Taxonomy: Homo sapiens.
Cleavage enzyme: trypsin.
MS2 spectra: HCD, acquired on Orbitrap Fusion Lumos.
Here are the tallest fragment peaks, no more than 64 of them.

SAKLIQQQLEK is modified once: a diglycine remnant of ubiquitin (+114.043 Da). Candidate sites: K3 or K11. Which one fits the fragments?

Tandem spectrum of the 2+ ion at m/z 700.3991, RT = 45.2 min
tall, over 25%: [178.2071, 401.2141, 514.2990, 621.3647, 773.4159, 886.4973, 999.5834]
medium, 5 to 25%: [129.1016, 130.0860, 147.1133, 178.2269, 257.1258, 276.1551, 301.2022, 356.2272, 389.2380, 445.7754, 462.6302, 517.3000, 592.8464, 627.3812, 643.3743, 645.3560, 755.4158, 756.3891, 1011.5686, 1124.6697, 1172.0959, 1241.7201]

Placement on K3 fits b3 at 401.2141, y7 at 886.4973 and y8 at 999.5834; placement on K11 does not. It is on K3, making the peptide SAK(+114.04)LIQQQLEK.

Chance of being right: 99%
Fragment annotation:
y1: 147.1133
y2: 276.1551
y3: 389.2380
y4: 517.3000
y5: 645.3560
y6: 773.4159
y7: 886.4973
y8: 999.5834
y9: 1241.7201
y9²⁺: 621.3647
b3: 401.2141
b4: 514.2990
b5: 627.3812
y1-H2O: 129.1016
y1-NH3: 130.0860
y6-NH3: 756.3891
internal QQ: 257.1258
internal K(+114.04)L: 356.2272